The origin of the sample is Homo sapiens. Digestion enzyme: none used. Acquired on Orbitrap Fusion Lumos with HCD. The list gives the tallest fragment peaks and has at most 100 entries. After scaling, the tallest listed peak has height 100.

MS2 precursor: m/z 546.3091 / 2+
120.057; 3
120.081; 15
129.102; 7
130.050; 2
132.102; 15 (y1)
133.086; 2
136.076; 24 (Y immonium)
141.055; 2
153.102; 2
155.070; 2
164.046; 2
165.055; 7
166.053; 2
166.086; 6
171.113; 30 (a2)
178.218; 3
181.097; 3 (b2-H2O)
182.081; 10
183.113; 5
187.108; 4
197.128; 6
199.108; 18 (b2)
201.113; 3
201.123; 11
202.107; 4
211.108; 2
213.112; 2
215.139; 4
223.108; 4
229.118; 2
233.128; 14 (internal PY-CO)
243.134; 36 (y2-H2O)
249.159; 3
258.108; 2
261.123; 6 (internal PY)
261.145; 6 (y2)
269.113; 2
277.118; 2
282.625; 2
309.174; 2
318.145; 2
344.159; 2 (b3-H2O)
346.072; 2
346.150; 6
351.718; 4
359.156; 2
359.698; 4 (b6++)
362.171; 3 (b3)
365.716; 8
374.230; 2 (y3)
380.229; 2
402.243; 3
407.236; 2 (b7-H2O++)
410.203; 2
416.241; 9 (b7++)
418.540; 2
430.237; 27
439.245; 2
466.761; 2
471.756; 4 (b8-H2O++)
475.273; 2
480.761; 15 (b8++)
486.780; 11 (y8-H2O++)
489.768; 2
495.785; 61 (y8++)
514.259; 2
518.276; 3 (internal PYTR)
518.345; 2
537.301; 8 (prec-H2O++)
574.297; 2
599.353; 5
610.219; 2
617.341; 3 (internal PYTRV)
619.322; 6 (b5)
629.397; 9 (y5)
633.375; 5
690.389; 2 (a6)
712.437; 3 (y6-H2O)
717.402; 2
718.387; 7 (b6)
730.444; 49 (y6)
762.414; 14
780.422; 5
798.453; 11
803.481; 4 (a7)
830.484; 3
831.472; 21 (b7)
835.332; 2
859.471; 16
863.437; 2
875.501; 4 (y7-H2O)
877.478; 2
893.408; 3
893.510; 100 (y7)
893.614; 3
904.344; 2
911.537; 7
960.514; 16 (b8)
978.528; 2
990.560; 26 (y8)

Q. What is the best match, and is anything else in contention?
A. TPYTRVLEL
Estimated confidence: 0.99

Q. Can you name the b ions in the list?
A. b2, b3, b5, b6, b7 and b8.

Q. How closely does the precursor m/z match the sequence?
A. With a calculated m/z of 546.3084, the error comes to +1.3 ppm.